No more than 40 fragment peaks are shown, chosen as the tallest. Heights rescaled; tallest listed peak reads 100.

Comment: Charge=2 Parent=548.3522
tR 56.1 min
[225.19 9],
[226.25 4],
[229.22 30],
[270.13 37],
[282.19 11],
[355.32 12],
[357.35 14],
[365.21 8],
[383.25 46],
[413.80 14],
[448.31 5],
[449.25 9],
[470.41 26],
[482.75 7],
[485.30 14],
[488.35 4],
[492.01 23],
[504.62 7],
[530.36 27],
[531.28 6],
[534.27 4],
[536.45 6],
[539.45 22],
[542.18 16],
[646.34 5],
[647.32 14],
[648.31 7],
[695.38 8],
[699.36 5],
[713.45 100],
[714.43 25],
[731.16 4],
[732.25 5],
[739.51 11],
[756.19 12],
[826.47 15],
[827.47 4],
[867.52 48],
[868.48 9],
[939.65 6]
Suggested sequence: GVLLPKMKPL (99%)
Mass error: +1.2 ppm; Cleavages seen: 6 of 9; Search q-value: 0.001; Protein match: Beta-galactosidase (GLB1, P16278); Protein positions: 163-172; Protein's organism: Homo sapiens; Stretches of unproven order: G1-V2, P5-K6, P9-L10
Ion assignments:
713.45  y6
867.52  b8
383.25  b4
270.13  b3
229.22  y2
470.41  y8²⁺
714.43  y6+i
539.45  parent-H2O²⁺
826.47  y7
357.35  y3 or y6²⁺
413.80  y7²⁺
355.32  a4
739.51  b7
868.48  b8+i
365.21  b4-H2O
695.38  y6-H2O
939.65  y8
488.35  y4
827.47  y7+i

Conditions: Sample origin: Homo sapiens. The study asks whether a non-polymerizing form of uromodulin that keeps the external hydrophobic patch (THP+EHP) exists in urine and serum. Uromodulin was immunoprecipitated from human urine (after removing polymerizing THP) or from serum and digested with trypsin or chymotrypsin to map its C terminus by LC-MS/MS with different fragmentation modes. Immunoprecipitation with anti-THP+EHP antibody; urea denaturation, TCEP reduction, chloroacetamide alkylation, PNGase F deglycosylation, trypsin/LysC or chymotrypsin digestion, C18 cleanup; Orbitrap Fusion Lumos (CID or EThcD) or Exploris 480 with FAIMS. Recorded for this sample: method: Orbitrap Fusion Lumos, chymotrypsin digest, CID. Enzyme used for proteolysis: chymotrypsin. Fragmentation used: CID. Fragments were measured at unit resolution, so match them within 0.5 m/z.